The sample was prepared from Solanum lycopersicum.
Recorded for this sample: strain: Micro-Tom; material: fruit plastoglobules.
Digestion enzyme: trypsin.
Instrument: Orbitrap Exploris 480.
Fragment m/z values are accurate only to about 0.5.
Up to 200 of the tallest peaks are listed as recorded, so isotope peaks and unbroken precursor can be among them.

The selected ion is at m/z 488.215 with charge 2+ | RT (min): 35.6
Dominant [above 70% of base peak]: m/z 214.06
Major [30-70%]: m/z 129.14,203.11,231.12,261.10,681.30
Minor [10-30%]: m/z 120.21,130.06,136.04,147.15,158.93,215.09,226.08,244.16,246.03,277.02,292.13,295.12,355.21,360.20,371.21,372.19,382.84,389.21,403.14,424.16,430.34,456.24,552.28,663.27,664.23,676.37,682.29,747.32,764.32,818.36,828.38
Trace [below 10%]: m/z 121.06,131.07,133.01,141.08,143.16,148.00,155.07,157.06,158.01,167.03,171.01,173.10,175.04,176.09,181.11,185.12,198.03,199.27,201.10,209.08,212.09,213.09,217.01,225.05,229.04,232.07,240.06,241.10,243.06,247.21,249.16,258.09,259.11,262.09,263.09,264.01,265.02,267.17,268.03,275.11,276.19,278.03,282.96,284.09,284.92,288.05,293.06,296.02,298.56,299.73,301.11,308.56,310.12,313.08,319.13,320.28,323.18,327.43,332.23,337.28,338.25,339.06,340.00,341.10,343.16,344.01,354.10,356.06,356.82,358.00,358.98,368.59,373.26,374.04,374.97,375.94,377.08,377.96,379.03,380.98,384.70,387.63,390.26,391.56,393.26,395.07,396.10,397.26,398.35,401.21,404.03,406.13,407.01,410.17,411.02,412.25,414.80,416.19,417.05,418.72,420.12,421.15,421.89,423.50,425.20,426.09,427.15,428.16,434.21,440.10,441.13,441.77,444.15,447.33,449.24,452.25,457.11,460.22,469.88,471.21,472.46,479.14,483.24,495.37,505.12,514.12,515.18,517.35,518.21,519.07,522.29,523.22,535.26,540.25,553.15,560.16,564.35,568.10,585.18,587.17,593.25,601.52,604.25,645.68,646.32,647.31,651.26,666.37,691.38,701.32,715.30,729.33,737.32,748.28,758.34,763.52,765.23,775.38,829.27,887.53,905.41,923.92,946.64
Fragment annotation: y1-18 at 129.14, immonium Y at 136.04, y1 at 147.15, y2-17 at 244.16, y2 at 261.10, b2 at 295.12, y3-18 at 371.21, y3-17 at 372.19, y3-17+i at 373.26, y3 at 389.21, y3+i at 390.26, b3-18 at 406.13, b3 at 424.16, b3+i at 425.20, y4 at 552.28, y4+i at 553.15, y5-18 at 663.27, y5-18+i at 664.23, y5 at 681.30, y5+i at 682.29, b5 at 715.30, y6 at 828.38
Rank 1: FM[Oxidation]EYQNK
How sure: 99%
Elemental formula: C43H62N10O14S
Cleavages seen: 6 of 6
Residues whose order the peaks leave open: none